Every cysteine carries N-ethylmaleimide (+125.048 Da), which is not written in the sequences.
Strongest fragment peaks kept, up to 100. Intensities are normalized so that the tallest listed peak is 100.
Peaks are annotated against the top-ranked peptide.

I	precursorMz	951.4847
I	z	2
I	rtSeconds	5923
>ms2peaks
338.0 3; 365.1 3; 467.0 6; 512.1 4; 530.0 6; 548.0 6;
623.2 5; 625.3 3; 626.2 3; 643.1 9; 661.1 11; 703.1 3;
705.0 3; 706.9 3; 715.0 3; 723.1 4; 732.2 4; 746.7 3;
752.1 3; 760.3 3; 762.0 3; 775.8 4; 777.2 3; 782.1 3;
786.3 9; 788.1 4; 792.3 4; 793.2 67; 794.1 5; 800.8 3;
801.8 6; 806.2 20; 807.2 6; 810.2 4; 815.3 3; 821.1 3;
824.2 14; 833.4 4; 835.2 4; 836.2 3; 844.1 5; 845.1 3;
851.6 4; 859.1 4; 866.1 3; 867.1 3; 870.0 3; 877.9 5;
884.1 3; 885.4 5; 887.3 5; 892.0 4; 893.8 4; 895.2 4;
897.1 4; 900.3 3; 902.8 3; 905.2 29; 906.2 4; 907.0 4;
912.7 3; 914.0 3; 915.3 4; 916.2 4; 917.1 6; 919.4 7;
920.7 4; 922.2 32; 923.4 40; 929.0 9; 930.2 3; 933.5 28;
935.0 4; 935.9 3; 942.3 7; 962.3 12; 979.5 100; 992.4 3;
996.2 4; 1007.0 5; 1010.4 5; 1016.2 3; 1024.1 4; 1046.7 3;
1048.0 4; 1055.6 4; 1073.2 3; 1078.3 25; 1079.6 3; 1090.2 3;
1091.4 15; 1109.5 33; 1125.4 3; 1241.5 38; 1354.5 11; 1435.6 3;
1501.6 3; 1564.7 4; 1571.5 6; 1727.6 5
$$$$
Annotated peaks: 338.0 is y2 +YR; 467.0 is y3 +E; 793.2 is y6 +PTQ; 922.2 is y7 +E; 979.5 is y8 +G; 1078.3 is y9 +V; 1241.5 is y10 +Y; 1354.5 is y11 +I; 1501.6 is y12 +F; 548.0 is b5; 661.1 is b6 +I; 824.2 is b7 +Y; 923.4 is b8 +V; 1109.5 is b10 +GE; 1435.6 is b13 +PTQ; 1564.7 is b14 +E; 1727.6 is b15 +Y; 530.0 is b5-H2O; 643.1 is b6-H2O; 806.2 is b7-H2O; 1091.4 is b10-H2O; 905.2 is y7-NH3 or b8-H2O; 962.3 is b9-H2O or y8-NH3; 794.1 is y6 M+1; 807.2 is b7-H2O M+1
Best match: SLVTFIYVGEPTQEYR 0.99
PTMs: none
Molecular formula: C88H132N20O27
Calculated mass: 1900.9571 Da
Precursor mass error: -1.2 ppm
Intensity explained: 61%
Bonds covered: 10 of 15
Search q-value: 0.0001
Order not shown by the fragments: S1-T4, P11-Q13

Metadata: Proteolytic enzyme: trypsin. The spectra come from Orbitrap Fusion Lumos, and fragmentation was by CID. Fragment masses are of low resolution, good to about 0.5 m/z.